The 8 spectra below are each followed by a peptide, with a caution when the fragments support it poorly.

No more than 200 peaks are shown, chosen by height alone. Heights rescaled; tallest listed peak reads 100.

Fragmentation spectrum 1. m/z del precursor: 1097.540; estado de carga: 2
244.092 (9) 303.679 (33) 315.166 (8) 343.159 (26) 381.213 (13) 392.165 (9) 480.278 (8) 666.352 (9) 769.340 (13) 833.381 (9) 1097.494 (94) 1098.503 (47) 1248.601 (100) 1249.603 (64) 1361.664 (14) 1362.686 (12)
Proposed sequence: GADVVMM[+15.9949]LLPDEQIADVYAK [low, 45%]; or GADVVM[+15.9949]MLLPDEQIADVYAK [low, 45%]
Too few site-determining ions to place the modification firmly.
Observed mass: 2193.065 Da
Matched peaks, taking the likeliest candidate: 244.092 -> b3, 315.166 -> a4, 343.159 -> b4, 381.213 -> y3, 392.165 -> internal MM[+15.9949]L, 480.278 -> y4, 833.381 -> b8, 1248.601 -> y11, 1249.603 -> y11 M+1

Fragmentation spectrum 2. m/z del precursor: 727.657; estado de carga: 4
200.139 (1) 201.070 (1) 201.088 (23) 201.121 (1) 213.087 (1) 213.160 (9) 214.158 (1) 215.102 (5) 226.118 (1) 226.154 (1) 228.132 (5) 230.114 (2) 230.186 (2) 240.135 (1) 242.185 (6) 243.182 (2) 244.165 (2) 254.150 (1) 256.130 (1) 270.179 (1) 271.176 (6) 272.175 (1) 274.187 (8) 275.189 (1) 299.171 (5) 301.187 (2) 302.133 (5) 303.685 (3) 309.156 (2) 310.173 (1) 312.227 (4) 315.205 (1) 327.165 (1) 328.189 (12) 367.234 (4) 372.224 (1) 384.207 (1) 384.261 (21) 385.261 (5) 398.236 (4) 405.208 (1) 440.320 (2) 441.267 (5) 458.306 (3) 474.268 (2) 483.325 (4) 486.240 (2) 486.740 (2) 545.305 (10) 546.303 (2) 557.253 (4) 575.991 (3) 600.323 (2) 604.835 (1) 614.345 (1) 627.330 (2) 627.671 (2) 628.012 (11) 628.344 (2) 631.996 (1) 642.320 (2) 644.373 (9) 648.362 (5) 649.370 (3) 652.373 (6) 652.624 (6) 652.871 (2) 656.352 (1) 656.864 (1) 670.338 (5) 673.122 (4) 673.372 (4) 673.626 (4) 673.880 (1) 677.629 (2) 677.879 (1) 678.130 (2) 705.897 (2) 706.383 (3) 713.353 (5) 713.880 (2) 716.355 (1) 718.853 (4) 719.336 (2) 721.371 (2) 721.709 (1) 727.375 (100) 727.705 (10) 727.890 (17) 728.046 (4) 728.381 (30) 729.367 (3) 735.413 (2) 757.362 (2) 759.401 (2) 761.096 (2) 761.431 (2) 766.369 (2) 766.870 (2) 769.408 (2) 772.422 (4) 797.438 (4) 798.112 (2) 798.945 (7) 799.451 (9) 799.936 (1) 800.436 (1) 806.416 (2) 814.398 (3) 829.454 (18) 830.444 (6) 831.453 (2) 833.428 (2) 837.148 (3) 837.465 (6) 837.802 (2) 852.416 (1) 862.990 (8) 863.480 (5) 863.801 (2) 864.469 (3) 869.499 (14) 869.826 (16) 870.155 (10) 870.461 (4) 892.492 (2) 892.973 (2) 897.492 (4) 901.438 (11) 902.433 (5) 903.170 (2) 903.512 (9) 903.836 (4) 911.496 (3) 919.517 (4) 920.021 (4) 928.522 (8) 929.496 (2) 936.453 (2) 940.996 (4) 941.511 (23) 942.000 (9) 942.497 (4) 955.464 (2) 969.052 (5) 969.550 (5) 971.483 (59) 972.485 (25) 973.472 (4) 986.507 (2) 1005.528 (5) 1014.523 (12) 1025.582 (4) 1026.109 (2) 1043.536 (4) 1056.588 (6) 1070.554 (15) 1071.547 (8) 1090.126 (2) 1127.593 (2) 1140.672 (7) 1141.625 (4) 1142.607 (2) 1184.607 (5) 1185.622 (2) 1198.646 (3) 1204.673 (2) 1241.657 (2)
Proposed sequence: AETPTQTEIVIKGINKQQVGQVAAEVR [very high, 99%]
Modified residues: none; Share of listed intensity explained: 38%; Observed mass: 2906.599 Da; Order not shown by the fragments: A1-E2, E8-I9, G13-I14, K16-Q17, A24-E25, V26-R27
Matched peaks: 201.088 -> b2, 274.187 -> y2, 275.189 -> y2 M+1, 299.171 -> internal QVA, 302.133 -> b3, 309.156 -> internal PTQ-H2O, 327.165 -> internal PTQ, 474.268 -> y4, 545.305 -> y5, 546.303 -> y5 M+1, 557.253 -> internal PTQTE, 644.373 -> y6, 648.362 -> y12-NH3++, 652.373 -> y24++++, 652.624 -> y24++++ M+1, 652.871 -> y24++++ M+2, 656.352 -> b12++, 656.864 -> y12++, 670.338 -> internal PTQTEI, 677.629 -> y25++++, 677.879 -> y25++++ M+1, 678.130 -> y25++++ M+2, 713.880 -> y13++, 772.422 -> y7, 798.945 -> y15++, 799.451 -> y15++ M+1, 829.454 -> y8, 837.148 -> y23+++, 862.990 -> y16++, 869.499 -> y24+++, 869.826 -> y24+++ M+1, 870.155 -> y24+++ M+2, 903.170 -> y25+++, 911.496 -> y9-NH3, 919.517 -> y17++, 920.021 -> y17++ M+1, 928.522 -> y9, 969.052 -> y18++, 969.550 -> y18++ M+1, 971.483 -> b9, 972.485 -> b9 M+1, 1056.588 -> y10, 1070.554 -> b10, 1090.126 -> y20++, 1140.672 -> y21++, 1204.673 -> y22++

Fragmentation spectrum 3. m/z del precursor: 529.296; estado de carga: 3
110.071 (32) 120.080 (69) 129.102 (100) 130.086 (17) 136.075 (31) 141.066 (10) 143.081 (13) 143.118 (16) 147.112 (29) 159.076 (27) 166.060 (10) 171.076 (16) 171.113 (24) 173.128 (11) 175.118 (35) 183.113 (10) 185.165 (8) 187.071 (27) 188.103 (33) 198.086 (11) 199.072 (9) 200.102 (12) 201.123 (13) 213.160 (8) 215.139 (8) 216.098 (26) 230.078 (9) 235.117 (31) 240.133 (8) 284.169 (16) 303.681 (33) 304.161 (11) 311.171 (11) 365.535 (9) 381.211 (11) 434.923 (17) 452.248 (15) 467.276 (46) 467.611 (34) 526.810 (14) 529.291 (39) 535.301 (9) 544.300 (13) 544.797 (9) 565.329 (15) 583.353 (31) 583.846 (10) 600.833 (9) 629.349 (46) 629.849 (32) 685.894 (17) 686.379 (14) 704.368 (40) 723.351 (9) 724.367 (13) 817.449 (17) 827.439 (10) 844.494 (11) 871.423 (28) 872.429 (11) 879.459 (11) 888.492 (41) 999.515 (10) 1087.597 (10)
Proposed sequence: NTLGLAQALYEKHK [very high, 99%]
Modified residues: none; Share of listed intensity explained: 46%; Observed mass: 1584.866 Da; Order not shown by the fragments: N1-T2, A6-Q7, Y10-K12
Matched peaks: 110.071 -> H immonium, 129.102 -> y1-H2O, 130.086 -> y1-NH3, 136.075 -> Y immonium, 147.112 -> y1, 188.103 -> a2, 198.086 -> b2-H2O, 199.072 -> b2-NH3, 216.098 -> b2, 284.169 -> y2, 311.171 -> b3-H2O, 529.291 -> parent+++, 535.301 -> y9-H2O++, 544.300 -> y9++, 544.797 -> y9++ M+1, 600.833 -> y10++, 629.349 -> y11++, 629.849 -> y11++ M+1, 685.894 -> y12++, 704.368 -> y5, 817.449 -> y6, 888.492 -> y7, 999.515 -> y8-NH3, 1087.597 -> y9

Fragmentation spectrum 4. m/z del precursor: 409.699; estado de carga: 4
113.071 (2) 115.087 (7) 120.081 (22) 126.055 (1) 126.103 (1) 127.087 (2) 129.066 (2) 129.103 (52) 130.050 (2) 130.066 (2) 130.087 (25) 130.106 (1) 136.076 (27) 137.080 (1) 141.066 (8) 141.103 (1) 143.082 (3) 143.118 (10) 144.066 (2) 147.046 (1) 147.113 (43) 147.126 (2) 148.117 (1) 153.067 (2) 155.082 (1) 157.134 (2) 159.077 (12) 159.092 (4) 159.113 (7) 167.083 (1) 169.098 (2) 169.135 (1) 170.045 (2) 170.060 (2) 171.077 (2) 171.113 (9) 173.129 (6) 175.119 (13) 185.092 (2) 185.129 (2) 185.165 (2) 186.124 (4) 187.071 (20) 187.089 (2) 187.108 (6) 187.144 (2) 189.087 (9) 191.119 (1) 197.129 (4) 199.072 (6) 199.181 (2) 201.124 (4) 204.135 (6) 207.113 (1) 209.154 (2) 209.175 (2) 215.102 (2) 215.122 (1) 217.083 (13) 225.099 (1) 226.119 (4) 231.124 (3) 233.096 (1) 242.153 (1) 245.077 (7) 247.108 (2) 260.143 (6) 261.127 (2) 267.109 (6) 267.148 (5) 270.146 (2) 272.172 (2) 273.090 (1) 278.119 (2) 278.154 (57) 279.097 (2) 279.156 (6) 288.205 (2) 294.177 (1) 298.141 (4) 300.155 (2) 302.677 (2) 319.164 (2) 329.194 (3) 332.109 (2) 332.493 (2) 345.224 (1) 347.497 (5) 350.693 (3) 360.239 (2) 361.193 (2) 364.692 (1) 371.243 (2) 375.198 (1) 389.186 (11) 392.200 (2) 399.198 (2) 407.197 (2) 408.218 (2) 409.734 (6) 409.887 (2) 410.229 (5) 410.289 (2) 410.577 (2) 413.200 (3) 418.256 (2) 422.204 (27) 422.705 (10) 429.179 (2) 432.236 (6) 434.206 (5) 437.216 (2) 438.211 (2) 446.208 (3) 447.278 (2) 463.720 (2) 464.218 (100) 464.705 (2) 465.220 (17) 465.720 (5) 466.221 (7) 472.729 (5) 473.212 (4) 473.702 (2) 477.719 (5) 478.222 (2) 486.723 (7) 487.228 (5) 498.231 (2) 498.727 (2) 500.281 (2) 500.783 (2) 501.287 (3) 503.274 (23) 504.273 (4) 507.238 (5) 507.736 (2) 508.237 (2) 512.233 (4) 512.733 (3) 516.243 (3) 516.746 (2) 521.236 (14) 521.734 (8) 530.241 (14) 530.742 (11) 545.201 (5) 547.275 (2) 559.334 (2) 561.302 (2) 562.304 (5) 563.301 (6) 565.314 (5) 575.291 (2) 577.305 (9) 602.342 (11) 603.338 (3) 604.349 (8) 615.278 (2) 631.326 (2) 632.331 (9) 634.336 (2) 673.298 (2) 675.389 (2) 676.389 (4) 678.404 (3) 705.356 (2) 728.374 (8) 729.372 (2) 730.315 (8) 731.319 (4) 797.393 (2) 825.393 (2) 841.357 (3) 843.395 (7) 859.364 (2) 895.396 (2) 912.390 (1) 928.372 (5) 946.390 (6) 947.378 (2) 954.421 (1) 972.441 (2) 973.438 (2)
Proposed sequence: LGKHEYDESIGEMK [very high, 99%]
Modified residues: none; Share of listed intensity explained: 60%; Observed mass: 1634.767 Da; Order not shown by the fragments: L1-G2, K3-E5
Matched peaks: 129.103 -> y1-H2O, 130.087 -> y1-NH3, 136.076 -> Y immonium, 137.080 -> Y immonium M+1, 141.103 -> b3-H2O++, 143.118 -> a2, 147.113 -> y1, 148.117 -> y1 M+1, 159.077 -> internal GE-CO, 171.113 -> b2, 173.129 -> internal SI-CO, 186.124 -> internal GK, 187.071 -> internal GE, 189.087 -> internal ES-CO, 199.072 -> internal ES-H2O, 201.124 -> internal SI, 217.083 -> internal ES, 245.077 -> internal DE, 260.143 -> y2-H2O, 261.127 -> y2-NH3, 267.109 -> internal HE, 278.154 -> y2, 279.097 -> internal YD, 279.156 -> y2 M+1, 300.155 -> internal IGE, 332.109 -> internal DES, 364.692 -> b6++, 389.186 -> y3-H2O, 407.197 -> y3, 413.200 -> b7-H2O++, 418.256 -> b4-H2O, 422.204 -> b7++, 422.705 -> b7++ M+1, 446.208 -> y4-H2O, 464.218 -> y4, 465.220 -> y4 M+1, 466.221 -> y4 M+2, 477.719 -> b8-H2O++, 478.222 -> b8-H2O++ M+1, 486.723 -> b8++, 487.228 -> b8++ M+1, 521.236 -> b9-H2O++, 521.734 -> b9-H2O++ M+1, 530.241 -> b9++, 530.742 -> b9++ M+1, 545.201 -> internal HEYD, 565.314 -> b5, 577.305 -> y5, 728.374 -> b6, 729.372 -> b6 M+1, 825.393 -> b7-H2O, 843.395 -> b7, 972.441 -> b8, 973.438 -> b8 M+1

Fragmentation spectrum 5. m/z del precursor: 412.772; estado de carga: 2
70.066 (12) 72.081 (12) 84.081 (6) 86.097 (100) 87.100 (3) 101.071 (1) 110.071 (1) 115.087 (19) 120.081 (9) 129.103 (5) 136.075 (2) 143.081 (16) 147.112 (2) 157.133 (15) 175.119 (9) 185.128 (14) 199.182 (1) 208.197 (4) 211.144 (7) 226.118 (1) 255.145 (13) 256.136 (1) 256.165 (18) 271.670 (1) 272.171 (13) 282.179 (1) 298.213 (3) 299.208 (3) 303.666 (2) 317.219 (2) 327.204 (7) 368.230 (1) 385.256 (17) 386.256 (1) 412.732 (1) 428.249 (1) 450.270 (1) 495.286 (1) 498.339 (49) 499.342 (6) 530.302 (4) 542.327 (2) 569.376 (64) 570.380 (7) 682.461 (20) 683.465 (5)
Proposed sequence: AALALLPR [very high, 99%]
Modified residues: none; Share of listed intensity explained: 87%; Observed mass: 823.529 Da; Order not shown by the fragments: none
Matched peaks: 70.066 -> P immonium, 86.097 -> L/I immonium, 87.100 -> L/I immonium M+1, 115.087 -> a2, 143.081 -> b2, 157.133 -> internal AL-CO, 175.119 -> y1, 185.128 -> internal AL, 211.144 -> internal LP, 255.145 -> y2-NH3, 256.165 -> b3, 272.171 -> y2, 298.213 -> internal LAL, 299.208 -> a4, 327.204 -> b4, 368.230 -> y3-NH3, 385.256 -> y3, 386.256 -> y3 M+1, 498.339 -> y4, 499.342 -> y4 M+1, 569.376 -> y5, 570.380 -> y5 M+1, 682.461 -> y6, 683.465 -> y6 M+1

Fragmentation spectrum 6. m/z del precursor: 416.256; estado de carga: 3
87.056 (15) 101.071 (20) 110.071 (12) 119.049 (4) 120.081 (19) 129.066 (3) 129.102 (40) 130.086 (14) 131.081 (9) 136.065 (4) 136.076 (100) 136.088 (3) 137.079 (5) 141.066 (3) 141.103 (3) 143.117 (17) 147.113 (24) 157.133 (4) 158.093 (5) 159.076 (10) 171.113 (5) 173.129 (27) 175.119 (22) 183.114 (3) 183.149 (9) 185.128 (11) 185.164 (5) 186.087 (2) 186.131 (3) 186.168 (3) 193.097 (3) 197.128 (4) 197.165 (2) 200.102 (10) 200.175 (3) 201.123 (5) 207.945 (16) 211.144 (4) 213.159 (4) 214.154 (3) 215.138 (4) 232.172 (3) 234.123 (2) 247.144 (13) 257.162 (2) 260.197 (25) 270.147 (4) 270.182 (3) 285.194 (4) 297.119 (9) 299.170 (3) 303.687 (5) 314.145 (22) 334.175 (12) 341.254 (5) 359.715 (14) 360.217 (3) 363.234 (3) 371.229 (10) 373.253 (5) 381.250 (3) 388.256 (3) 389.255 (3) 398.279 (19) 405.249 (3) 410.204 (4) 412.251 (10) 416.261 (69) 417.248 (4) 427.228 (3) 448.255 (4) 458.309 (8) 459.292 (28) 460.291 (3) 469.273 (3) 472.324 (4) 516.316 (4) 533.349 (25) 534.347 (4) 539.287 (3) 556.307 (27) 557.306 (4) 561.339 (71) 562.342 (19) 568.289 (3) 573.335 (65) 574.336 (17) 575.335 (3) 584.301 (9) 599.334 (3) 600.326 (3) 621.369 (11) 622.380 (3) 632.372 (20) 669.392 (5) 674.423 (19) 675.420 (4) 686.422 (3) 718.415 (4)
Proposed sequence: KVIGYLNAQLK [very high, 99%]
Modified residues: none; Share of listed intensity explained: 58%; Observed mass: 1245.746 Da; Order not shown by the fragments: K1-I3
Matched peaks: 87.056 -> N immonium, 101.071 -> Q immonium, 129.102 -> y1-H2O, 130.086 -> y1-NH3, 136.076 -> Y immonium, 137.079 -> Y immonium M+1, 143.117 -> internal IG-CO, 147.113 -> y1, 158.093 -> internal NA-CO, 171.113 -> internal IG, 185.164 -> internal VI-CO, 186.087 -> internal NA, 200.102 -> internal AQ, 200.175 -> a2, 211.144 -> b2-NH3, 213.159 -> internal VI, 260.197 -> y2, 270.182 -> internal VIG, 299.170 -> internal LNA, 314.145 -> internal NAQ, 334.175 -> internal IGY, 341.254 -> b3, 371.229 -> y3-NH3, 381.250 -> b4-NH3, 388.256 -> y3, 398.279 -> b4, 427.228 -> internal LNAQ, 459.292 -> y4, 460.291 -> y4 M+1, 556.307 -> y5-NH3, 557.306 -> y5-NH3 M+1, 561.339 -> b5, 562.342 -> b5 M+1, 573.335 -> y5, 574.336 -> y5 M+1, 575.335 -> y5 M+2, 669.392 -> y6-NH3, 674.423 -> b6, 675.420 -> b6 M+1, 686.422 -> y6

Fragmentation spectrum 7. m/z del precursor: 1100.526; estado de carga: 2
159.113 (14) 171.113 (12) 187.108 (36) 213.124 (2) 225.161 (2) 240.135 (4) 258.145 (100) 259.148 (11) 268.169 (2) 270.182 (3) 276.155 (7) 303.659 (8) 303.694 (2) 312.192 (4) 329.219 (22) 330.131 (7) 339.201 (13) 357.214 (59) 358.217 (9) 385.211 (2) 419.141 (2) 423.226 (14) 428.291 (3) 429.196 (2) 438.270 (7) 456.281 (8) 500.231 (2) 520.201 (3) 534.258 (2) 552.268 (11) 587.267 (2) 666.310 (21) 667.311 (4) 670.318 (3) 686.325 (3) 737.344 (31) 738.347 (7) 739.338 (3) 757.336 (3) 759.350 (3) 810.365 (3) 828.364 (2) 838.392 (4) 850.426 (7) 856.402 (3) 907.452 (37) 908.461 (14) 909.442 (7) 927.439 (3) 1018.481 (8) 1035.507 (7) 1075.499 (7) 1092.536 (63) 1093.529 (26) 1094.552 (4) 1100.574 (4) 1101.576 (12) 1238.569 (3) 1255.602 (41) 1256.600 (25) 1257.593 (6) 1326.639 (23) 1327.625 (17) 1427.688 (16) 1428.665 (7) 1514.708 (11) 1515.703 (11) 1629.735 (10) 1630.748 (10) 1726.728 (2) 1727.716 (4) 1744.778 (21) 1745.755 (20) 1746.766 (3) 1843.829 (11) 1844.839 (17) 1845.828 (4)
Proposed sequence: SVAVVDDSTAYGQGLANEFEK [very high, 99%]
Modified residues: none; Share of listed intensity explained: 87%; Observed mass: 2199.037 Da; Order not shown by the fragments: S1-V2, E20-K21
Matched peaks: 159.113 -> a2, 171.113 -> internal VA, 187.108 -> b2, 240.135 -> b3-H2O, 258.145 -> b3, 259.148 -> b3 M+1, 270.182 -> internal VAV, 276.155 -> y2, 329.219 -> a4, 330.131 -> internal VDD, 339.201 -> b4-H2O, 357.214 -> b4, 358.217 -> b4 M+1, 385.211 -> internal AVVD, 419.141 -> internal DDST, 423.226 -> y3, 429.196 -> internal VVDD, 438.270 -> b5-H2O, 456.281 -> b5, 520.201 -> internal NEFE, 534.258 -> y4-H2O, 552.268 -> y4, 666.310 -> y5, 667.311 -> y5 M+1, 686.325 -> b7, 737.344 -> y6, 738.347 -> y6 M+1, 850.426 -> y7, 856.402 -> b9-H2O, 907.452 -> y8, 908.461 -> y8 M+1, 927.439 -> b10-H2O, 1018.481 -> y9-NH3, 1035.507 -> y9, 1075.499 -> y10-NH3, 1092.536 -> y10, 1093.529 -> y10 M+1, 1238.569 -> y11-NH3, 1255.602 -> y11, 1256.600 -> y11 M+1, 1257.593 -> y11 M+2, 1326.639 -> y12, 1427.688 -> y13, 1514.708 -> y14, 1515.703 -> y14 M+1, 1629.735 -> y15, 1630.748 -> y15 M+1, 1726.728 -> y16-H2O, 1727.716 -> y16-NH3, 1744.778 -> y16, 1843.829 -> y17, 1844.839 -> y17 M+1, 1845.828 -> y17 M+2

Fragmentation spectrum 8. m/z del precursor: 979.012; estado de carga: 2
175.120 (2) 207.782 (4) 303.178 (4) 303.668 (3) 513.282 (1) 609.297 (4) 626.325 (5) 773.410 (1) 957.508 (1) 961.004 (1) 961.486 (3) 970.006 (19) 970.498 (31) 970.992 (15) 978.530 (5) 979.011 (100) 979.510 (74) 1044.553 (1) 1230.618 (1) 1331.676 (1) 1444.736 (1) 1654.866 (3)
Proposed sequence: QLRDTLGESALFPPEQR [high, 90%]
Modified residues: none; Share of listed intensity explained: 94%; From protein: Uncharacterized protein (WT26_05595, A0A1B4PNS4); Observed mass: 1956.009 Da; Order not shown by the fragments: Q1-D4, T5-L6, G7-E8, A10-L11, P13-E15
Matched peaks: 175.120 -> y1, 303.178 -> y2, 513.282 -> b4, 609.297 -> y5-NH3, 626.325 -> y5, 773.410 -> y6, 957.508 -> y8, 970.006 -> parent-H2O++, 970.498 -> parent-NH3++, 970.992 -> parent-NH3++ M+1, 979.011 -> parent++, 979.510 -> parent++ M+1, 1044.553 -> y9, 1230.618 -> y11, 1331.676 -> b12, 1444.736 -> y13, 1654.866 -> b15

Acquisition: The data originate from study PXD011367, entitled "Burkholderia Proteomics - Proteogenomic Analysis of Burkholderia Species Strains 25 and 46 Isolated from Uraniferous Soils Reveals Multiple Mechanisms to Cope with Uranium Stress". The analysed material came from Burkholderia sp. H5.7(2011). Sample details: strain: SRS-46; genome: SAMN08567954; material: cells; treatment: uranyl nitrate; dose: 1000 µM uranium; time: 1 day; medium: 4 M medium with 0.04% yeast extract. enzyme=trypsin. These spectra were measured on Q Exactive.